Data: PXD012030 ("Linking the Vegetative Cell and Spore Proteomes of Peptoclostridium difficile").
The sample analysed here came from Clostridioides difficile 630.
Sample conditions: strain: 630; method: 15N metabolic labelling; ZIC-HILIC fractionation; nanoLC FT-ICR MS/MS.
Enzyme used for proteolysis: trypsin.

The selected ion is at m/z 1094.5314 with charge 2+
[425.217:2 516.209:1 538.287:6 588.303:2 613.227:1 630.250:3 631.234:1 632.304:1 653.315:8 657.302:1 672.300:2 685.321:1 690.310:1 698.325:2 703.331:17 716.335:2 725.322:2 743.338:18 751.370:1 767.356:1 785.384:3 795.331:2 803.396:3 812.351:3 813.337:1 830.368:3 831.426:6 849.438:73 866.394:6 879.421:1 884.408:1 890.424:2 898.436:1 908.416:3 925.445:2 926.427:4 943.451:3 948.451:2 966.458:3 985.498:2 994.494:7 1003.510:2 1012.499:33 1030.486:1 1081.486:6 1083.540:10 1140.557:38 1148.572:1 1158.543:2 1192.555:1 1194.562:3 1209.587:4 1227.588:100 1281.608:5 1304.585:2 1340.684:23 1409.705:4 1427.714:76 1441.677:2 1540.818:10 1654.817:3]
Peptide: EFAGENISISGAYPVDLYDK (confidence 0.99)
Modifications: none
Calculated mass: 2187.0372 Da
Explained intensity: 83%
Bonds covered: 10 of 19
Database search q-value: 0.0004
Protein's organism: Clostridioides difficile
Neutral mass: 2187.048 Da
Residues the ladder does not order: E1-E5, N6-I7, P14-V15, L17-K20
Peak annotations: 516.209 b5-H2O, 538.287 y4, 588.303 int. PVDLY, 630.250 b6-H2O, 631.234 b6-NH3, 653.315 y5, 703.331 int. PVDLYD, 743.338 b7-H2O, 830.368 b8-H2O, 831.426 y7-H2O, 849.438 y7, 943.451 b9-H2O, 994.494 y8-H2O, 1012.499 y8, 1030.486 b10-H2O, 1083.540 y9, 1140.557 y10, 1158.543 b12-H2O, 1209.587 y11-H2O, 1227.588 y11, 1340.684 y12, 1409.705 y13-H2O, 1427.714 y13, 1654.817 y15